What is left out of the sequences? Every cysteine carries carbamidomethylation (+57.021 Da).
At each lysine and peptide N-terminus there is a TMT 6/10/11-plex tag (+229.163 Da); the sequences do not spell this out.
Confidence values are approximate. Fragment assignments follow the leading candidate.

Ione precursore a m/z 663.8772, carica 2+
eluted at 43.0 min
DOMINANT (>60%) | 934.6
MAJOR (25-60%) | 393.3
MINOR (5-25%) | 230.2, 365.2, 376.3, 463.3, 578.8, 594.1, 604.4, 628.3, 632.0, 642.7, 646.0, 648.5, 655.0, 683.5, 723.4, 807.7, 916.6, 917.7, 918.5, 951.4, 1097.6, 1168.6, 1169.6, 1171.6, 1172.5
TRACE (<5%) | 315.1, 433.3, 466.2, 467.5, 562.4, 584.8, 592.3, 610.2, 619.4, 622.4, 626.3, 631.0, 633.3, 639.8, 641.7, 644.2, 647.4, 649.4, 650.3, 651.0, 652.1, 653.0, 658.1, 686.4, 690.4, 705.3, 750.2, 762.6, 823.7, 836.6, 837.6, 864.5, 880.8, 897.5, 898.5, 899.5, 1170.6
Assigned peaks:
365.2,a1+
376.3,y1+
393.3,b1+
463.3,y2+
604.4,b3+
626.3,y3+
655.0,precursor-H2O++
683.5,b4-H2O+
723.4,y4+
837.6,y5+
864.5,b5+
916.6,y6-H2O+
917.7,y6-H2O+ isotope
934.6,y6+
951.4,b6+
Proposed peptides:
1. YPNPYSK, 0.99
PTMs: only the fixed ones
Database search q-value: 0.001
From protein: PRELI domain-containing protein 1, mitochondrial (PRELID1, Q9Y255)
Protein positions: 26-32

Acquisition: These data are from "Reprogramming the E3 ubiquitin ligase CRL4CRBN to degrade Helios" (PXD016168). The sample comes from Homo sapiens. Sample conditions: run type: fraction series; strain: Jurkat; material: cells; health: T-cell acute lymphoblastic leukemia cell line; time: 4 hours; tmt channels: vehicle (DMSO) x3, ALV1 1 µM, ALV2 1 µM; fraction: 6. The peptides come from proteins digested with trypsin. Peptides were fragmented with CID and the spectra were recorded on Orbitrap Fusion Lumos. Low-resolution MS/MS; allow 0.5 m/z on fragment masses.